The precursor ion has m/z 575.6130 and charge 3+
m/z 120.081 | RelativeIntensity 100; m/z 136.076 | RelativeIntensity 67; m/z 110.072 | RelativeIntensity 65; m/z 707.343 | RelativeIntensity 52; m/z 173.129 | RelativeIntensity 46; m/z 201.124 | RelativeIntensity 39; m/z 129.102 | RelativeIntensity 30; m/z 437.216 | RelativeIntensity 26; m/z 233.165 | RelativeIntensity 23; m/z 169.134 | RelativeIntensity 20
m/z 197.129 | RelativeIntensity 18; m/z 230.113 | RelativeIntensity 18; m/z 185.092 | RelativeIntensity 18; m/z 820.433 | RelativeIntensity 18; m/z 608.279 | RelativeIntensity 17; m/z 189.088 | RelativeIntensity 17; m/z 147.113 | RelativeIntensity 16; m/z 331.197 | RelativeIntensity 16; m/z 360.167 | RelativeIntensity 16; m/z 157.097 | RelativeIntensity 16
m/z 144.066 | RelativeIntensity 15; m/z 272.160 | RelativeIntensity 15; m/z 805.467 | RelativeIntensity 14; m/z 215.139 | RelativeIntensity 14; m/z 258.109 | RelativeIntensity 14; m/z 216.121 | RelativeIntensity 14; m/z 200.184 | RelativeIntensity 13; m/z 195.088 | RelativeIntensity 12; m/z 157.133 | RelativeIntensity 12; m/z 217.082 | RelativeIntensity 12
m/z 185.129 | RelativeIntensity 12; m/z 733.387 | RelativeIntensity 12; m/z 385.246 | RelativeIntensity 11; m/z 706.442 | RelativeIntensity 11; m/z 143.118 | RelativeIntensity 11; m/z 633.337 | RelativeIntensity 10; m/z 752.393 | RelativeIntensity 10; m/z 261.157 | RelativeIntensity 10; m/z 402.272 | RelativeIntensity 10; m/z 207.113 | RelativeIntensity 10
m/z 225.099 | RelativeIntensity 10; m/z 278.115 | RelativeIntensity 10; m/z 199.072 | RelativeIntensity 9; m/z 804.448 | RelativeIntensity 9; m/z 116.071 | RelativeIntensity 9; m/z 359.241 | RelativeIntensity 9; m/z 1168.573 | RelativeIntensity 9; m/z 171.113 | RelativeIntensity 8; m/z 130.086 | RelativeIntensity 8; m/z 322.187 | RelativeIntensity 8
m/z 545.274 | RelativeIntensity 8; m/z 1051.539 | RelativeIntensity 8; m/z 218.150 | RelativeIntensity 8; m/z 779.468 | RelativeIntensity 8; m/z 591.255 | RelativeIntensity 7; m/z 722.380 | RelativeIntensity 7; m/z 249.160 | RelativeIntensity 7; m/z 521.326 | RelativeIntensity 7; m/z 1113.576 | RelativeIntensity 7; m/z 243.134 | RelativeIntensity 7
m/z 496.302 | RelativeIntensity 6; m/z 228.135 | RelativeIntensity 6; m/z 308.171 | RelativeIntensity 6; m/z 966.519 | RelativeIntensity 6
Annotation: [(608.279, "y4"), (707.343, "y5 +V"), (820.433, "y6 +I"), (1168.573, "y9 +YNA"), (217.082, "b2 +DT"), (591.255, "y4-17"), (199.072, "b2-18"), (189.088, "a2"), (136.076, "immonium Y")]
What it could be: {"DTGSPVYNAIVW[Dioxidation]QSR": "35%"}
Observed mass: 1723.817 Da

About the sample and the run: Organism: Bacillus subtilis subsp. subtilis str. 168. Conditions of this sample: strain: 168. Protein cleavage by trypsin. The instrument used was Q Exactive.